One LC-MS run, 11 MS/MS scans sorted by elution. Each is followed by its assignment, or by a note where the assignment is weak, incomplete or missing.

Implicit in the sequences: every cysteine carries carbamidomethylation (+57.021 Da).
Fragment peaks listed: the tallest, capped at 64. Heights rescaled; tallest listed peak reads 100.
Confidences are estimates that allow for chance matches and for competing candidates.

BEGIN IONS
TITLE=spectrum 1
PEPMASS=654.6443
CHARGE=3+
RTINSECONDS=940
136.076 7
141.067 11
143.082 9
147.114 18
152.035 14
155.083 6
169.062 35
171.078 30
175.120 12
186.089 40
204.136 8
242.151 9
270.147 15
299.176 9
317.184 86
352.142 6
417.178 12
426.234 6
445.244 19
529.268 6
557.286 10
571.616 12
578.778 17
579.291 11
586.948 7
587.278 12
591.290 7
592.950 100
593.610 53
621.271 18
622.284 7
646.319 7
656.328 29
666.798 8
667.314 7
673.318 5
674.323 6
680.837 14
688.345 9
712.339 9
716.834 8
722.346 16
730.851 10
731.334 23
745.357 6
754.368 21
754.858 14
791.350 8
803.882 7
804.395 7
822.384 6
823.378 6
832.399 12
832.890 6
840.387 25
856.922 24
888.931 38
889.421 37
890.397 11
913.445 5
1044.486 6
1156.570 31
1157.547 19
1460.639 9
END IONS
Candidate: GQP[+15.9949]GVM[+15.9949]GFP[+15.9949]GP[+15.9949]KGANGEP[+15.9949]GK
How sure: 0.75
Alternatives: other 0.25
Peak annotations: y1 = 147.114, b2-17 = 169.062, b2 = 186.089, y2 = 204.136, P[+15.9949]GV internal = 270.147, y3-18 = 299.176, y3 = 317.184, y12^2+ = 578.778, y18^3+ = 592.950, P[+15.9949]GVM[+15.9949]GF internal = 621.271, b14^2+ = 673.318, y14^2+ = 680.837, y7 = 688.345, y8 = 745.357, y16^2+ = 803.882, b17^2+ = 823.378, y17^2+ = 832.399, y18-64^2+ = 856.922, y18^2+ = 888.931, y12 = 1156.570

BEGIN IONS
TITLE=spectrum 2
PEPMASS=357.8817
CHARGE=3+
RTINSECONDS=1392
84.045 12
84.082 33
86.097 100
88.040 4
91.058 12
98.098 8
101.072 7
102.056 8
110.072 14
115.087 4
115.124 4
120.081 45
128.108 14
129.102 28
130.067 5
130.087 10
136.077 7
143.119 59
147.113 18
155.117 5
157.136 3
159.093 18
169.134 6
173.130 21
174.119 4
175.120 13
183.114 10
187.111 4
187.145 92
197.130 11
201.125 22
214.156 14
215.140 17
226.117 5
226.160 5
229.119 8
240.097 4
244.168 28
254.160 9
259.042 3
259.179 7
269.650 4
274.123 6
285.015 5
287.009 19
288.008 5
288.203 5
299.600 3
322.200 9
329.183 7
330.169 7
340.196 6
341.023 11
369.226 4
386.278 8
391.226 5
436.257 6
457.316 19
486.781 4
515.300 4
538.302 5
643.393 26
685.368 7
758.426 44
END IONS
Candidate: VTLDWAK[+14.0157]PK
How sure: 0.90
Peak annotations: K-17 immonium = 84.082, L/I immonium = 86.097, D immonium = 88.040, y1-18 = 129.102, y1-17 = 130.087, y1 = 147.113, W immonium = 159.093, a2 = 173.130, b2-18 = 183.114, b2 = 201.125, y2 = 244.168, y5^2+ = 322.200, TLD internal = 330.169, y3 = 386.278, y7^2+ = 436.257, y4 = 457.316, y8^2+ = 486.781, y5 = 643.393, y6 = 758.426

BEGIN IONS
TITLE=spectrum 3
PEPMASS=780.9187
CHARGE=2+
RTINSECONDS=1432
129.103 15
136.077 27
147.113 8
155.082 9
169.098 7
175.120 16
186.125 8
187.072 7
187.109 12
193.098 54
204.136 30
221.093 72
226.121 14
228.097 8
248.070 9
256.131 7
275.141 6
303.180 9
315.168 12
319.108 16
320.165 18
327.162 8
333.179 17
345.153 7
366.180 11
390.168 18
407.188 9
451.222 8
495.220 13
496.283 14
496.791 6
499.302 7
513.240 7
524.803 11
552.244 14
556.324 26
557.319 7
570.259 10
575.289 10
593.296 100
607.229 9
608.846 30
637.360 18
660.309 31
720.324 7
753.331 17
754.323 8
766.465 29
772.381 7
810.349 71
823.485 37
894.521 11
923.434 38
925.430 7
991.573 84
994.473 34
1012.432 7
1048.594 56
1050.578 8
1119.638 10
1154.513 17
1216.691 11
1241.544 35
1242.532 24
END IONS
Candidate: none found

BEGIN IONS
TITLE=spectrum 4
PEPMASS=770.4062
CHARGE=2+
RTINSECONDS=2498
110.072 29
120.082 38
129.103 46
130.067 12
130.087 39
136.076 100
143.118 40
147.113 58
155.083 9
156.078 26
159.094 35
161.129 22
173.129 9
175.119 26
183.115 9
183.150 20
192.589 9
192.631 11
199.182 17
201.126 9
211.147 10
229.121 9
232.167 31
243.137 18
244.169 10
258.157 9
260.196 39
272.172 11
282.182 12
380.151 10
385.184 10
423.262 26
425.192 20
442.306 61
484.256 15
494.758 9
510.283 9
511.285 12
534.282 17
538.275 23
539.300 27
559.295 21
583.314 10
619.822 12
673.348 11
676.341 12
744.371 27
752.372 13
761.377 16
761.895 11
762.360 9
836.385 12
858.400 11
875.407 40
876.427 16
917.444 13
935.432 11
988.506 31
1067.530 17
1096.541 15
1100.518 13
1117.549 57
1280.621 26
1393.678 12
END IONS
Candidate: GMLK[+14.0157]DNAMLEYLK
How sure: 0.90
Peak annotations: y1-18 = 129.103, y1-17 = 130.087, Y immonium = 136.076, y1 = 147.113, LE internal = 243.137, y2 = 260.196, y3 = 423.262, b9^2+ = 494.758, y4-18 = 534.282, b5 = 559.295, y10^2+ = 619.822, b7 = 744.371, precursor-17^2+ = 761.895, b8-17 = 858.400, b8 = 875.407, b9 = 988.506, y9 = 1096.541, b10-17 = 1100.518, b10 = 1117.549, b11 = 1280.621, b12 = 1393.678

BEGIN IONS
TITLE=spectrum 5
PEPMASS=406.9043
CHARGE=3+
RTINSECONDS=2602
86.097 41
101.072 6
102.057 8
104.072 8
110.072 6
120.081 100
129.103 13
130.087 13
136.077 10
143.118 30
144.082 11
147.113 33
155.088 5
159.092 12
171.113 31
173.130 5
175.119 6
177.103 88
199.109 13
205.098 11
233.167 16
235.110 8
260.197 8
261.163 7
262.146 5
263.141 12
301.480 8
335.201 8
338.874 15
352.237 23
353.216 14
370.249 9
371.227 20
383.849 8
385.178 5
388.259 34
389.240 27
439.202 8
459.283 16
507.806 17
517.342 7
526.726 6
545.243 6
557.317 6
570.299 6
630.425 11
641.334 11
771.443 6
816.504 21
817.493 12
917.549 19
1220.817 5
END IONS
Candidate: none found

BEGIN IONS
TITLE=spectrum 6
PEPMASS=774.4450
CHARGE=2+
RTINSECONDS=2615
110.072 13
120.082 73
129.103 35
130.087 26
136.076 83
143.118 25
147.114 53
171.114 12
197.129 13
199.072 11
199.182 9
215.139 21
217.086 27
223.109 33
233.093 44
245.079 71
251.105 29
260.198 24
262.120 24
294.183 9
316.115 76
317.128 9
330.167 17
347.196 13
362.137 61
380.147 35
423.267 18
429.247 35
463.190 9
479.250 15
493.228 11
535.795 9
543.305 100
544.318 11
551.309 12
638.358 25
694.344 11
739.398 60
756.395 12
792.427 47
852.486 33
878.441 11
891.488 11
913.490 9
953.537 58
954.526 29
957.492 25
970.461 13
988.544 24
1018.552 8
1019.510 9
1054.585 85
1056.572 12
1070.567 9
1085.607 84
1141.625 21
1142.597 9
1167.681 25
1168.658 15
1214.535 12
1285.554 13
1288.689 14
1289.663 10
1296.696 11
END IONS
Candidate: K[+14.0157]VESLQEEIAFLK
How sure: 0.35
Alternatives: other 0.65
Peak annotations: F immonium = 120.082, y1-18 = 129.103, y1-17 = 130.087, y1 = 147.114, y2 = 260.198, b8^2+ = 479.250, b9^2+ = 535.795, b8 = 957.492, b9 = 1070.567, b10 = 1141.625, b11 = 1288.689, y11-17 = 1289.663

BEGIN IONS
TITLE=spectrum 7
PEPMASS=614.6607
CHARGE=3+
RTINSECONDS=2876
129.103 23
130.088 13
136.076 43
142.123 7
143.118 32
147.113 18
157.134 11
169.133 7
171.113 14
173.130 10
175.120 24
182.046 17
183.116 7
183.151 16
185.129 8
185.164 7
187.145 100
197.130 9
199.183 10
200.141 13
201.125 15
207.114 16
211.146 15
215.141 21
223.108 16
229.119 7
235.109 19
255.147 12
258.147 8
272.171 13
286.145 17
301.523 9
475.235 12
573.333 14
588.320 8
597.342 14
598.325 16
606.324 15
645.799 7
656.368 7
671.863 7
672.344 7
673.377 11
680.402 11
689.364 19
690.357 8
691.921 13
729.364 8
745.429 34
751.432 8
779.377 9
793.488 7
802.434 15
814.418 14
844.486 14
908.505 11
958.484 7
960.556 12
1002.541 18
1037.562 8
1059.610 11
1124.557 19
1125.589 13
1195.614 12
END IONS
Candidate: no reliable match

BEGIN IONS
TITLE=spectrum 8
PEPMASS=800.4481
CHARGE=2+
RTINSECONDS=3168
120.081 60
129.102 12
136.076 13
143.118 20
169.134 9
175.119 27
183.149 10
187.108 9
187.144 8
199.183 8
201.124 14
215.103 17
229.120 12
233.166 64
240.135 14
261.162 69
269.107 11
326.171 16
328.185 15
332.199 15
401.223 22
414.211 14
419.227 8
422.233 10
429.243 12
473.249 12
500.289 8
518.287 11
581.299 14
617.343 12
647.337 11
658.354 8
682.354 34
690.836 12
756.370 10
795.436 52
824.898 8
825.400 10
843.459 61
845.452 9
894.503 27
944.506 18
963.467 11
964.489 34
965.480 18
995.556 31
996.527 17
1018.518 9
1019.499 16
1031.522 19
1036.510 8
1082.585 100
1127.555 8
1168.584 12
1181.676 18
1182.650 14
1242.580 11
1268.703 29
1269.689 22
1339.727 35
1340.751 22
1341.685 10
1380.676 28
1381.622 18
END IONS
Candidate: FLASVSTVLTSK[+27.9949]YR
How sure: 0.90
Peak annotations: F immonium = 120.081, Y immonium = 136.076, y1 = 175.119, SV internal = 187.108, TV internal = 201.124, a2 = 233.166, b2 = 261.162, b3 = 332.199, b4-18 = 401.223, b4 = 419.227, b5-18 = 500.289, b5 = 518.287, y4 = 581.299, y5 = 682.354, y6 = 795.436, y7 = 894.503, y8 = 995.556, y9 = 1082.585, y10 = 1181.676, y11 = 1268.703, y12 = 1339.727

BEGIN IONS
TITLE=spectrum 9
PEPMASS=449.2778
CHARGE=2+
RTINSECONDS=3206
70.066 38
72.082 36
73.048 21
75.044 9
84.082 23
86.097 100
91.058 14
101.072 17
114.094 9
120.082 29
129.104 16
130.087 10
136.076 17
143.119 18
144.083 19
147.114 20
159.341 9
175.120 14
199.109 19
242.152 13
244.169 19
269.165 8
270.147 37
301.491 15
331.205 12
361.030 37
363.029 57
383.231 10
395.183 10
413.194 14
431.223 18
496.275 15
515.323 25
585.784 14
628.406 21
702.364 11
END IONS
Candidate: [+27.9949]-LGALALSPK
How sure: 0.90
Peak annotations: P immonium = 70.066, K-17 immonium = 84.082, L/I immonium = 86.097, y1-18 = 129.104, y1-17 = 130.087, y1 = 147.114, b2 = 199.109, a3 = 242.152, y2 = 244.169, b3 = 270.147, b4 = 383.231, y5 = 515.323, y6 = 628.406

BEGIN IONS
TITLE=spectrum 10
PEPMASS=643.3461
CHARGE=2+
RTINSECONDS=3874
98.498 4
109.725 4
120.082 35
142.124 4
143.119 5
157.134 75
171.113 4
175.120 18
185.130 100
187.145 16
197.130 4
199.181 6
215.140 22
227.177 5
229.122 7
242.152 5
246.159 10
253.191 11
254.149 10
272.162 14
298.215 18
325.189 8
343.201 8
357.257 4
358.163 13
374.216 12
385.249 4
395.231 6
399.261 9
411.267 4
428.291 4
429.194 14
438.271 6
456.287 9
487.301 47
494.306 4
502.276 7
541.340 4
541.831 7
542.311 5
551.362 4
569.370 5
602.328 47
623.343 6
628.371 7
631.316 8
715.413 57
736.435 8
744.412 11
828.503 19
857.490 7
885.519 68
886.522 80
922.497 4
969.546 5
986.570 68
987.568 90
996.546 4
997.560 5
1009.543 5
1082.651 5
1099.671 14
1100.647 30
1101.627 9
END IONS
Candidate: [+27.9949]-SIEALLEAGQAR
How sure: 0.40
Alternatives: other 0.60
Peak annotations: y1 = 175.120, b2 = 229.122, y2 = 246.159, b3 = 358.163, y3 = 374.216, b4 = 429.194, y5 = 502.276, y6 = 631.316, y7 = 744.412, y8 = 857.490

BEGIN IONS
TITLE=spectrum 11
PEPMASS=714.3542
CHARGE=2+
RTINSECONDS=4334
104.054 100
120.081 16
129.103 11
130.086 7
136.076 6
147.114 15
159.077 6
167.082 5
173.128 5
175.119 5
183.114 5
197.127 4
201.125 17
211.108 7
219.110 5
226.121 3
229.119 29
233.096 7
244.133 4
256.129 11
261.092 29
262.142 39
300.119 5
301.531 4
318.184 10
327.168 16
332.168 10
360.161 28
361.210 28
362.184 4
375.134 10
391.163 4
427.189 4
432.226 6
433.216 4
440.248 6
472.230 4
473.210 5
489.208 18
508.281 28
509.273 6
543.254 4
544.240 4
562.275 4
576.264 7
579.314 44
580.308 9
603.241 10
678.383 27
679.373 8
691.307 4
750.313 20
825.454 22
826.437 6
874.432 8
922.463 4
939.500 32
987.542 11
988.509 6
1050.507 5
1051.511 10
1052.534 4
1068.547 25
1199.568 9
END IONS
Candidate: [+27.9949]-TVMENFVAFVDK
How sure: 0.90
Peak annotations: M immonium = 104.054, F immonium = 120.081, y1-18 = 129.103, y1-17 = 130.086, y1 = 147.114, a2 = 201.125, b2-18 = 211.108, b2 = 229.119, ME-28 internal = 233.096, y2-18 = 244.133, ME internal = 261.092, y2 = 262.142, FVA internal = 318.184, a3 = 332.168, b3 = 360.161, y3 = 361.210, MEN internal = 375.134, ENF internal = 391.163, NFVA internal = 432.226, b4 = 489.208, y4 = 508.281, y5 = 579.314, b5 = 603.241, y6 = 678.383, b6 = 750.313, y7 = 825.454, y8-17 = 922.463, y8 = 939.500, y9-17 = 1051.511, y9 = 1068.547, y10 = 1199.568

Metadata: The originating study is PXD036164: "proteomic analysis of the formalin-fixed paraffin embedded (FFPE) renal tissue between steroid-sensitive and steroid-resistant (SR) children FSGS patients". Origin (species): Homo sapiens. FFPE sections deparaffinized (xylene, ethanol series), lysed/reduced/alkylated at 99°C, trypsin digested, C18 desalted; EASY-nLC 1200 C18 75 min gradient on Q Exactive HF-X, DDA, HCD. The proteins had been digested by trypsin. Fragmented by HCD.